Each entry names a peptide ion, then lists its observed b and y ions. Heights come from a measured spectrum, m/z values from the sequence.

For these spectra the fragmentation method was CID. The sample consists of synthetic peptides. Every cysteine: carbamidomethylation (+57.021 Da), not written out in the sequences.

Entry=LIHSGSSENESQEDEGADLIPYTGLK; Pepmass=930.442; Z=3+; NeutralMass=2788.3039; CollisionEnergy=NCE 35
(418.266, 20) "y4"
(581.329, 10) "y5"
(678.382, 1000) "y6"
(682.352, 20) "b7"
(696.356, 20) "y13^2"
(699.810, 30) "b13^2"
(757.324, 50) "b14^2"
(760.878, 10) "y14^2"
(791.466, 230) "y7"
(811.394, 20) "b8"
(821.845, 70) "b15^2"
(824.907, 20) "y15^2"
(850.356, 50) "b16^2"
(868.423, 60) "y16^2"
(885.874, 170) "b17^2"
(904.550, 100) "y8"
(943.388, 90) "b18^2"
(999.930, 410) "b19^2"
(1019.577, 170) "y9"
(1054.480, 40) "b10"
(1056.472, 650) "b20^2"
(1090.614, 50) "y10"
(1104.998, 10) "b21^2"
(1141.512, 30) "b11"
(1147.636, 140) "y11"
(1186.530, 30) "b22^2"
(1213.546, 20) "y23^2"
(1265.564, 20) "b24^2"
(1269.571, 20) "b12"
(1276.678, 30) "y12"
(1282.075, 20) "y24^2"
(1322.106, 30) "b25^2"
(1391.705, 30) "y13"
(1398.613, 20) "b13"
(1513.640, 10) "b14"
(1520.748, 20) "y14"

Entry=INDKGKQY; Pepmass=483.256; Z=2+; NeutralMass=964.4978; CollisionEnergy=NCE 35
(182.081, 146) "y1"
(228.134, 293) "b2"
(310.140, 146) "y2"
(343.161, 195) "b3"
(369.693, 98) "y6^2"
(392.719, 1000) "b7^2"
(426.714, 488) "y7^2"
(438.235, 122) "y3"
(471.256, 659) "b4"
(495.256, 317) "y4"
(528.278, 98) "b5"
(623.351, 268) "y5"
(656.373, 951) "b6"
(738.378, 488) "y6"
(784.431, 49) "b7"
(852.421, 244) "y7"

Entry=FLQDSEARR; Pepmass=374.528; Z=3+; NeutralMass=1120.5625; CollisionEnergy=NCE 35
(175.119, 70) "y1"
(201.632, 40) "y3^2"
(261.160, 100) "b2"
(309.670, 70) "y5^2"
(367.183, 50) "y6^2"
(431.212, 1000) "y7^2"
(487.754, 120) "y8^2"
(504.245, 30) "b4"

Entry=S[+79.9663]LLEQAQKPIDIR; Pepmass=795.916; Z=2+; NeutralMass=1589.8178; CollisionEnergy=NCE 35
(281.090, 20) "b2"
(288.203, 1000) "y2"
(371.235, 20) "y6^2"
(394.174, 30) "b3"
(403.230, 50) "y3"
(435.264, 10) "y7^2"
(470.782, 10) "y8^2"
(516.314, 10) "y4"
(523.216, 30) "b4"
(534.812, 140) "y9^2"
(538.263, 10) "b9^2"
(594.805, 30) "b10^2"
(599.333, 260) "y10^2"
(613.367, 490) "y5"
(651.275, 20) "b5"
(652.318, 20) "b11^2"
(655.875, 200) "y11^2"
(708.860, 10) "b12^2"
(712.417, 310) "y12^2"
(722.312, 20) "b6"
(741.462, 190) "y6"
(850.371, 20) "b7"
(869.520, 70) "y7"
(940.557, 160) "y8"
(978.466, 30) "b8"
(1068.616, 80) "y9"
(1188.602, 60) "b10"
(1197.659, 60) "y10"
(1303.629, 560) "b11"
(1416.713, 30) "b12"

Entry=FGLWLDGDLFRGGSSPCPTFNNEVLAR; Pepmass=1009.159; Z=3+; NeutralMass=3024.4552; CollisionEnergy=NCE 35
(318.181, 30) "b3"
(359.240, 30) "y3"
(458.309, 40) "y4"
(504.261, 90) "b4"
(580.807, 220) "y10^2"
(587.351, 40) "y5"
(617.345, 130) "b5"
(660.822, 70) "y11^2"
(701.394, 70) "y6"
(709.348, 710) "y12^2"
(732.372, 100) "b6"
(752.864, 220) "y13^2"
(761.378, 30) "b14^2"
(789.393, 20) "b7"
(796.380, 90) "y14^2"
(804.894, 40) "b15^2"
(815.437, 160) "y7"
(824.891, 10) "y15^2"
(853.402, 200) "y16^2"
(904.420, 90) "b8"
(931.452, 230) "y17^2"
(933.436, 220) "b17^2"
(962.505, 130) "y8"
(981.962, 20) "b18^2"
(1017.504, 20) "b9"
(1032.486, 30) "b19^2"
(1061.529, 210) "y19^2"
(1063.553, 50) "y9"
(1106.020, 50) "b20^2"
(1119.042, 130) "y20^2"
(1147.553, 600) "y21^2"
(1160.606, 630) "y10"
(1163.042, 110) "b21^2"
(1164.572, 60) "b10"
(1205.066, 1000) "y22^2"
(1261.608, 830) "y23^2"
(1284.584, 30) "b23^2"
(1320.674, 160) "b11"
(1334.118, 50) "b24^2"
(1354.648, 330) "y24^2"
(1377.695, 20) "b12"
(1390.661, 30) "b25^2"
(1411.190, 10) "y25^2"
(1417.689, 230) "y12"
(1426.179, 40) "b26^2"
(1434.716, 50) "b13"
(1439.701, 20) "y26^2"
(1504.721, 30) "y13"
(1521.749, 90) "b14"
(1591.753, 90) "y14"
(1608.781, 220) "b15"
(1705.833, 20) "b16"
(1865.864, 40) "b17"

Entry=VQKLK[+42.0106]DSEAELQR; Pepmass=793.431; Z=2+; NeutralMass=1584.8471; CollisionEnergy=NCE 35
(228.134, 20) "b2"
(303.178, 20) "y2"
(356.229, 50) "b3"
(416.262, 120) "y3"
(469.313, 170) "b4"
(474.225, 20) "y8^2"
(545.304, 120) "y4"
(559.278, 10) "y9^2"
(615.820, 20) "y10^2"
(616.341, 180) "y5"
(639.419, 190) "b5"
(679.867, 1000) "y11^2"
(743.897, 100) "y12^2"
(745.384, 80) "y6"
(754.446, 410) "b6"
(832.416, 580) "y7"
(841.478, 40) "b7"
(947.443, 530) "y8"
(970.520, 70) "b8"
(1041.557, 60) "b9"
(1117.548, 580) "y9"
(1170.600, 70) "b10"
(1230.632, 470) "y10"
(1283.684, 50) "b11"
(1358.727, 170) "y11"
(1411.743, 70) "b12"

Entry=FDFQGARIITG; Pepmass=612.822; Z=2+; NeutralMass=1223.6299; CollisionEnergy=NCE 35
(177.087, 40) "y2"
(263.103, 20) "b2"
(280.182, 20) "y5^2"
(290.171, 30) "y3"
(403.255, 30) "y4"
(408.240, 10) "y8^2"
(410.171, 40) "b3"
(411.698, 50) "b7^2"
(468.240, 200) "b8^2"
(481.775, 120) "y9^2"
(524.782, 560) "b9^2"
(538.230, 230) "b4"
(539.288, 140) "y10^2"
(559.356, 120) "y5"
(575.306, 1000) "b10^2"
(595.251, 280) "b5"
(630.393, 50) "y6"
(666.288, 40) "b6"
(687.415, 170) "y7"
(815.473, 90) "y8"
(822.389, 110) "b7"
(935.473, 210) "b8"
(962.542, 40) "y9"
(1048.557, 540) "b9"

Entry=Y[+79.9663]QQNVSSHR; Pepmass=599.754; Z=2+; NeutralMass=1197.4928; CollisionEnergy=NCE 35
(175.119, 50) "y1"
(312.178, 120) "y2"
(372.096, 240) "b2"
(399.210, 390) "y3"
(478.239, 30) "y8^2"
(486.242, 1000) "y4"
(500.154, 110) "b3"
(512.698, 60) "b8^2"
(585.310, 480) "y5"
(614.197, 70) "b4"
(699.353, 390) "y6"
(713.265, 460) "b5"
(800.297, 20) "b6"
(827.412, 310) "y7"
(887.329, 40) "b7"
(1024.388, 50) "b8"

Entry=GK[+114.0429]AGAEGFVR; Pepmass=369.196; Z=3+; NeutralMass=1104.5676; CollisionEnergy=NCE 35
(175.119, 160) "y1"
(186.106, 20) "b3^2"
(211.132, 100) "y3^2"
(214.616, 30) "b4^2"
(239.642, 330) "y4^2"
(250.135, 300) "b5^2"
(274.187, 400) "y2"
(300.167, 310) "b2"
(304.164, 130) "y5^2"
(314.656, 630) "b6^2"
(339.682, 70) "y6^2"
(343.167, 200) "b7^2"
(403.711, 230) "y8^2"
(416.701, 110) "b8^2"
(421.256, 260) "y3"
(428.225, 70) "b4"
(466.235, 70) "b9^2"
(478.277, 1000) "y4"
(499.262, 250) "b5"
(524.780, 40) "y9^2"
(607.320, 100) "y5"
(628.305, 160) "b6"
(678.357, 10) "y6"
(685.326, 40) "b7"